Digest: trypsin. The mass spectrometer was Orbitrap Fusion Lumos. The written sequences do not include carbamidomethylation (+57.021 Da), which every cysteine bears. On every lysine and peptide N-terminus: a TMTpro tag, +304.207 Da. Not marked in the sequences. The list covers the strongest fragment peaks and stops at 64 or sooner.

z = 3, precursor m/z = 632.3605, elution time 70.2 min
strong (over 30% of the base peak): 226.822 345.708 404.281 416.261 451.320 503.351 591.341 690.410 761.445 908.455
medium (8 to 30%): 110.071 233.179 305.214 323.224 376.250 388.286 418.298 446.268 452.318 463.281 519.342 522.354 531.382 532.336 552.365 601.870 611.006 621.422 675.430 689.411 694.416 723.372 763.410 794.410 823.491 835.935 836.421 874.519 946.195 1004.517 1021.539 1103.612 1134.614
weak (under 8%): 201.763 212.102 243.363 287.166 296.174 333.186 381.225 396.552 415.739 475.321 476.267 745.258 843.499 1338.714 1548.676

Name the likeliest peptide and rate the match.
1. ASQVAILNANYIASR - very strong, 99%

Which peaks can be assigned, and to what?
| m/z | ion |
|---|---|
| 305.214 | whole tag |
| 333.186 | y3 |
| 376.250 | b1 |
| 446.268 | y4 |
| 463.281 | b2 |
| 591.341 | b3 |
| 690.410 | b4 |
| 723.372 | y6 |
| 761.445 | b5 |
| 794.410 | y7 |
| 874.519 | b6 |
| 908.455 | y8 |
| 1004.517 | y9-NH3 |
| 1021.539 | y9 |
| 1134.614 | y10 |

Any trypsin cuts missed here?
Missed cleavages: none.